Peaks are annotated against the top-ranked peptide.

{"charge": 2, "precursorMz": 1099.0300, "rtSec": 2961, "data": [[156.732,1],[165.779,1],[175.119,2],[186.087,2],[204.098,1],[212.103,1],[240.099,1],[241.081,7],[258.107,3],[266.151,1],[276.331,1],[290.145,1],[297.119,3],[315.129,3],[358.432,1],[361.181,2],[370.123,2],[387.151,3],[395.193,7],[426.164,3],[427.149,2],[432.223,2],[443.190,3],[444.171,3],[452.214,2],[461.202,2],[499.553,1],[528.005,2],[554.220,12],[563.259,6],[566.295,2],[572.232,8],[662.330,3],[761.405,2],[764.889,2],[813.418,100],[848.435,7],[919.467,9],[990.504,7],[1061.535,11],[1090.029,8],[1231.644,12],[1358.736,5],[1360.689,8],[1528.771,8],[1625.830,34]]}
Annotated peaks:
ion	m/z
y1	175.12
y2	290.15
y3	361.18
y4	432.22
y5	563.26
y6	662.33
y7	761.41
y8	848.44
y9	919.47
y10	990.50
y11	1061.54
y13	1231.64
y14	1360.69
y16	1528.77
y16++	764.89
y17	1625.83
y17++	813.42
b2	258.11
b3	387.15
b4	444.17
b5	572.23
b2-H2O	240.10
b2-NH3	241.08
b3-NH3	370.12
b4-H2O	426.16
b4-NH3	427.15
b5-H2O	554.22
precursor-H2O++	1090.03
int GQ	186.09
int PPA	266.15
int EGQ-H2O	297.12
int EGQ	315.13
int PPAE	395.19
int PPAEG	452.21
Shortlist:
- QEEGQPPAEGLAAASVVMAADR | 99%
Calculated monoisotopic mass: 2196.0481 Da
Precursor error: -1.2 ppm
Bonds covered: 18 of 21
Taxon: Homo sapiens
Precursor neutral mass: 2196.045 Da
Order not fixed by the main ion series: Q1-E2, P7-A8, G10-L11

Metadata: The specimen is from Homo sapiens. Fragmentation | HCD.